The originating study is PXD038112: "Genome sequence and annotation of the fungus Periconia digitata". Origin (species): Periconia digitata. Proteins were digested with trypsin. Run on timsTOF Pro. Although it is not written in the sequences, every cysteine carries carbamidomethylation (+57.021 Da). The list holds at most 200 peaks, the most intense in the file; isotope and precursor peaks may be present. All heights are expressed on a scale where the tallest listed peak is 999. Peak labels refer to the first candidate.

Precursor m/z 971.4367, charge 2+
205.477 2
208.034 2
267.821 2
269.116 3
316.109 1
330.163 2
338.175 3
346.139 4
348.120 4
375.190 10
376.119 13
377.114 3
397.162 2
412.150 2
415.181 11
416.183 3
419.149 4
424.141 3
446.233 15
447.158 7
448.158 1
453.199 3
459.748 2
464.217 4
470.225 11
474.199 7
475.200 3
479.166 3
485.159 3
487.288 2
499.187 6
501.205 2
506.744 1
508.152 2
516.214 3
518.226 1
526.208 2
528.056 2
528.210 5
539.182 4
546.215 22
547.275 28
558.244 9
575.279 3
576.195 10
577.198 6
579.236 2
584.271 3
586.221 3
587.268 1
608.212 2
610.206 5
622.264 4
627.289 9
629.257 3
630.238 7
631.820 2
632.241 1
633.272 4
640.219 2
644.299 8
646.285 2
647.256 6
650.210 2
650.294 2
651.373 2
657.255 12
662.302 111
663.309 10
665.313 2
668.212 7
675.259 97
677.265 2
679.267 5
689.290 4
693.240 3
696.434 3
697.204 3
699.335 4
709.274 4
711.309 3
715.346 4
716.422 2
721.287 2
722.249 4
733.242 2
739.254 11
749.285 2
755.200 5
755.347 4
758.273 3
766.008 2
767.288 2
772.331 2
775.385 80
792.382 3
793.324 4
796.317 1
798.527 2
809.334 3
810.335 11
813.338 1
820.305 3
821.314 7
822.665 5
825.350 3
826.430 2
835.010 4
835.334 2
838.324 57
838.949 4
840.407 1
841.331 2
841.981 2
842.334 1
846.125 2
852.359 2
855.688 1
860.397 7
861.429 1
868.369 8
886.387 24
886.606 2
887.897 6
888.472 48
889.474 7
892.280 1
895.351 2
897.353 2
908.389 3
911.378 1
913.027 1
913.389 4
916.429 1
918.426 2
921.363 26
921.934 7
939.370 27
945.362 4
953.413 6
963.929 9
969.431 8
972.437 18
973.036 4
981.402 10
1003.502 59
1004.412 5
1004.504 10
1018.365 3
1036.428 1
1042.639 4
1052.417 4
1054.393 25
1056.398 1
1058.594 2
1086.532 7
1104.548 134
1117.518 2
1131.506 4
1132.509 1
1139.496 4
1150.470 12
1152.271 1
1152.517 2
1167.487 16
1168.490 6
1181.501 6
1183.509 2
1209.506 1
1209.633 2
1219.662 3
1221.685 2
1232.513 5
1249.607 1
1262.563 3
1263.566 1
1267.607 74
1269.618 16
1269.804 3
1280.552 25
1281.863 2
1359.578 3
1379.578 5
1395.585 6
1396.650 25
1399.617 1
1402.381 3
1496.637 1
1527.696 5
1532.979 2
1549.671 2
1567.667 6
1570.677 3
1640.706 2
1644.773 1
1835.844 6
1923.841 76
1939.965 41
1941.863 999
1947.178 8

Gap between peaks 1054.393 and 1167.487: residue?
The gap amounts to 113.094; the matching residue is leucine or isoleucine (L/I) at residue mass 113.084.

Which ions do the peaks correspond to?
| m/z | ion |
|---|---|
| 375.190 | y3 |
| 446.233 | y4 |
| 547.275 | y5 |
| 662.302 | y6 |
| 775.385 | y7 |
| 888.472 | y8 |
| 1003.502 | y9 |
| 1104.548 | y10 |
| 1267.607 | y11 |
| 1396.650 | y12 |
| 1527.696 | y13 |
| 886.387 | y15++ |
| 415.181 | b4 |
| 546.215 | b5 |
| 675.259 | b6 |
| 838.324 | b7 |
| 939.370 | b8 |
| 1054.393 | b9 |
| 1167.487 | b10 |
| 1280.552 | b11 |
| 1395.585 | b12 |
| 1496.637 | b13 |
| 1567.667 | b14 |
| 644.299 | y6-H2O |
| 1086.532 | y10-H2O |
| 1249.607 | y11-H2O |
| 755.347 | y13-H2O++ |
| 813.338 | y14-NH3++ |
| 913.389 | y16-NH3++ |
| 397.162 | b4-H2O |
| 528.210 | b5-H2O |
| 657.255 | b6-H2O |
| 820.305 | b7-H2O |
| 921.363 | b8-H2O |
| 1262.563 | b11-H2O |
| 1549.671 | b14-H2O |
| 518.226 | a5 |
| 911.378 | a8 |
| 1941.863 | parent |
| 316.109 | internal AED |
| 330.163 | internal TDL |
| 416.183 | b4 isotope |
| 663.309 | y6 isotope |
| 889.474 | y8 isotope |
| 1004.504 | y9 isotope |
| 1168.490 | b10 isotope |
| 1263.566 | b11-H2O isotope |

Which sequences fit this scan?
VAEDMEYTDLLDTAAER [0.99]